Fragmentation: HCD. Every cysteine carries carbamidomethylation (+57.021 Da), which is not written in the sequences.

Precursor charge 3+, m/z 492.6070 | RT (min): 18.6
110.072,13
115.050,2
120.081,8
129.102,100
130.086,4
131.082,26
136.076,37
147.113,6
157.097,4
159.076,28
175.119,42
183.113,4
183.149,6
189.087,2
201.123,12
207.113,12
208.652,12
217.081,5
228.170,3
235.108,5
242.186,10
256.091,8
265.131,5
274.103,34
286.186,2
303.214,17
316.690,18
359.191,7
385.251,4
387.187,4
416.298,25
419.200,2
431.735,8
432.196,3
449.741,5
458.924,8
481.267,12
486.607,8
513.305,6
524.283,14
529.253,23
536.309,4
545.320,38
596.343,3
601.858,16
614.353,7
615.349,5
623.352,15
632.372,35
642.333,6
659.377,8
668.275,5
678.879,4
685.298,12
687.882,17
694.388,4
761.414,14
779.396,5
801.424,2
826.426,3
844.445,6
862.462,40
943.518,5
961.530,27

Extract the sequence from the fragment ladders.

For precursor m/z 492.6070 and charge 3+: neutral mass 1474.799 Da.

y ladder, starting at 19.018 for water plus a proton, read from the C-terminus:
y1 175.119: +156.101 = R
y2 303.214: +128.095 = K
y3 416.298: +113.084 = L/I
y5 632.372: +216.074 = a gap, perhaps D + T, or E + S
y6 761.414: +129.042 = E
y7 862.462: +101.048 = T
y8 961.530: +99.068 = V
From the final y ion to the full peptide (MH+): 514.28 = a stretch of undetermined residues

b ions, from the N-terminus, starting at a proton (1.007):
b2 159.076: +158.069 = a gap, perhaps A + S, or G + T
b3 274.103: +115.027 = D
b4 387.187: +113.084 = L/I
b6 614.353: +227.166 = a gap, perhaps K + V
b8 844.445: +230.092 = a gap, perhaps E + T, or M + V

b 387.187 plus y 961.530 differs from the neutral mass plus two protons by 128.10 = K

Putting the steps together: {158.069}DLKVTE{216.074}LKR. This is not a full sequence. L = Leu or Ile.

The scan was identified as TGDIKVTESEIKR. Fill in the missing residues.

- TG: calculated 158.069, observed 158.069
- SE: calculated 216.075, observed 216.074
Calculated mass 1474.799 Da; observed 1474.799 Da.

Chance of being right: 0.99
What each peak is:
m/z 175.119: y1
m/z 303.214: y2
m/z 416.298: y3
m/z 208.652: y3++
m/z 632.372: y5
m/z 316.690: y5++
m/z 761.414: y6
m/z 862.462: y7
m/z 431.735: y7++
m/z 961.530: y8
m/z 481.267: y8++
m/z 545.320: y9++
m/z 601.858: y10++
m/z 659.377: y11++
m/z 687.882: y12++
m/z 458.924: y12+++
m/z 159.076: b2
m/z 274.103: b3
m/z 387.187: b4
m/z 614.353: b6
m/z 844.445: b8
m/z 286.186: y2-NH3
m/z 615.349: y5-NH3
m/z 943.518: y8-H2O
m/z 536.309: y9-H2O++
m/z 678.879: y12-H2O++
m/z 256.091: b3-H2O
m/z 596.343: b6-H2O
m/z 826.426: b8-H2O
m/z 131.082: a2
m/z 359.191: a4
m/z 486.607: p-H2O+++
m/z 183.113: int. VT-H2O
m/z 189.087: int. ES-CO
m/z 201.123: int. VT
m/z 217.081: int. ES
m/z 228.170: int. KV
m/z 242.186: int. IK